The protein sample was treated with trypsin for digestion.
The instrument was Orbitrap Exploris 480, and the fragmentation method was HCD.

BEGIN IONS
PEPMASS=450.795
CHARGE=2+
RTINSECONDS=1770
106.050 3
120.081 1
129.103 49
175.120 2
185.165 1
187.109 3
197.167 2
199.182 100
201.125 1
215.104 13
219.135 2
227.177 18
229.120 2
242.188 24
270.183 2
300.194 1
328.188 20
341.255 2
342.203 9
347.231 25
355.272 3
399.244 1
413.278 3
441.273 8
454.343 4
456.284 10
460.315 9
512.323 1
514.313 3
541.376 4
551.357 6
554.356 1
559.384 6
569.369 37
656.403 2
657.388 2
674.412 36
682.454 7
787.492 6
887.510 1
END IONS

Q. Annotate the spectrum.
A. 106.050: y1, 219.135: y2, 347.231: y3, 460.315: y4, 559.384: y5, 674.412: y6, 787.492: y7, 227.177: b2, 342.203: b3, 441.273: b4, 554.356: b5, 682.454: b6, 201.125: y2-H2O, 541.376: y5-H2O, 656.403: y6-H2O, 657.388: y6-NH3, 199.182: a2, 413.278: a4, 187.109: int(DV-CO), 215.104: int(DV), 229.120: int(ID), 242.188: int(IK), 328.188: int(IDV), 341.255: int(VIK), 355.272: int(IKI), 454.343: int(VIKI), 456.284: int(DVIK)

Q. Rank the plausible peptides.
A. LIDVIKIS (prob. 99%)

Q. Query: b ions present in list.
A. b2, b3, b4, b5 and b6.

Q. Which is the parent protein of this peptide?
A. Acetolactate synthase small subunit (SAMN02745219_01103, A0A1M6E5A2, Desulfofundulus thermosubterraneus), residues 67 to 74 (other genes whose proteins hold it: 2).

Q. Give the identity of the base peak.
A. Ion a2 is the peak at m/z 199.182: the first 2 residues (LI), charge 1+, minus CO.